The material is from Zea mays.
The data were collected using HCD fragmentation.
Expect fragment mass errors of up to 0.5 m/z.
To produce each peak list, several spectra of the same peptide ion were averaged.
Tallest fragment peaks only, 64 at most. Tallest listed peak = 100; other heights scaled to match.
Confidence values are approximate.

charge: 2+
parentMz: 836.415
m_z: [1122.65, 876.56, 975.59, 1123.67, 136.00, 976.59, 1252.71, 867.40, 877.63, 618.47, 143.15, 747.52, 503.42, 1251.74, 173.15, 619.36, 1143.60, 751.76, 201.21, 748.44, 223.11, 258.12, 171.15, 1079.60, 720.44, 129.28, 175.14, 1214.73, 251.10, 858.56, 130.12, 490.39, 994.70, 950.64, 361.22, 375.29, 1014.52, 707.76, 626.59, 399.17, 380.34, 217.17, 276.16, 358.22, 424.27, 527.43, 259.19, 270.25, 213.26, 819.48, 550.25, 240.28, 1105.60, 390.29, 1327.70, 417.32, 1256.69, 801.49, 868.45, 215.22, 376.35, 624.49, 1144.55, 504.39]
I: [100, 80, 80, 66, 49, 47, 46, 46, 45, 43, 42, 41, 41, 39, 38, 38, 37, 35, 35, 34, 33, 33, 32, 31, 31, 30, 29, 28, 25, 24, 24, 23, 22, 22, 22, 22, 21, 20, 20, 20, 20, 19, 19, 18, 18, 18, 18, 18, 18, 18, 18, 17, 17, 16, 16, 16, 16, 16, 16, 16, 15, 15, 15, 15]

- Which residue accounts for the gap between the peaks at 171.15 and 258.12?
  The gap amounts to 86.97; the matching residue is serine (S) at residue mass 87.03.

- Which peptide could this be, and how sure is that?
  #1 GLSYEFVEEDLSRK (prob. 99%)

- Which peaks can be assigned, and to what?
  y1-H2O: 129.28
imm. Y: 136.00
a2: 143.15
b2: 171.15
b3-H2O: 240.28
b3: 258.12
y3: 390.29
y4: 503.42
y4 13C: 504.39
b5: 550.25
y5: 618.47
y10 2+: 626.59
y6: 747.52
y12 2+: 751.76
y7-H2O: 858.56
y7: 876.56
y7 13C: 877.63
y8: 975.59
y8 13C: 976.59
y9-NH3: 1105.60
y9: 1122.65
y9 13C: 1123.67
y10: 1251.74